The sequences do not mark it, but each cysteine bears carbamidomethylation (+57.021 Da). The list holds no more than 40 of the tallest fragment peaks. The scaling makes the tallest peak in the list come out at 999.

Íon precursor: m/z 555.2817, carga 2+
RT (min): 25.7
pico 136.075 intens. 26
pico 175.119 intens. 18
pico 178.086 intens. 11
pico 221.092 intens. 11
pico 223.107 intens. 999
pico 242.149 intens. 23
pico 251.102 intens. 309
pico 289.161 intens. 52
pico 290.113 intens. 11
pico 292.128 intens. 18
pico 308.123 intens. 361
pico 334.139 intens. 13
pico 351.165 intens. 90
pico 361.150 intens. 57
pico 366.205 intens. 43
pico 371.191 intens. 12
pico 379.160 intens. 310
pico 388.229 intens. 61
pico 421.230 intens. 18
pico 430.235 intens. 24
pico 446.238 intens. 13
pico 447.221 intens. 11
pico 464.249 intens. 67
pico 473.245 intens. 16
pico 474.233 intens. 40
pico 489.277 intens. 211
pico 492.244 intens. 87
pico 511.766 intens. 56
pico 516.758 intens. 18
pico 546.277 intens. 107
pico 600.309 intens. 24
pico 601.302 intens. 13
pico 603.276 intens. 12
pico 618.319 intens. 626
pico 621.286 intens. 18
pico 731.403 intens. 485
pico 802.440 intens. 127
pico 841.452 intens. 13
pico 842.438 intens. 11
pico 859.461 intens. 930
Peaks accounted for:
m/z 175.119: y1 +R
m/z 289.161: y2 +N
m/z 388.229: y3 +V
m/z 489.277: y4 +T
m/z 618.319: y5 +E
m/z 731.403: y6 +I
m/z 366.205: y6^2
m/z 802.440: y7 +A
m/z 859.461: y8 +G
m/z 430.235: y8^2
m/z 511.766: y9^2 +Y
m/z 251.102: b2 +SY
m/z 308.123: b3 +G
m/z 379.160: b4 +A
m/z 492.244: b5 +I
m/z 621.286: b6 +E
m/z 600.309: y5-H2O
m/z 841.452: y8-H2O
m/z 842.438: y8-NH3
m/z 421.230: y8-H2O^2
m/z 290.113: b3-H2O
m/z 361.150: b4-H2O
m/z 474.233: b5-H2O
m/z 603.276: b6-H2O
m/z 223.107: a2
m/z 351.165: a4
m/z 464.249: a5
m/z 546.277: p-H2O^2
m/z 221.092: internal YG
m/z 242.149: internal GAI
m/z 292.128: internal YGA
m/z 371.191: internal GAIE
m/z 136.075: immonium Y
Peptide call: SYGAIETVNR
Match confidence: very high
PTMs: none; Calculated monoisotopic mass: 1108.5513 Da; Mass error: -2.2 ppm; Explained intensity: 98%; Bonds covered: 9 of 9; Observed mass: 1108.549 Da; Order not shown by the fragments: none

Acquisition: Recorded for this sample: run type: standard. Peptide fragmentation: HCD. The peptides are synthetic standards.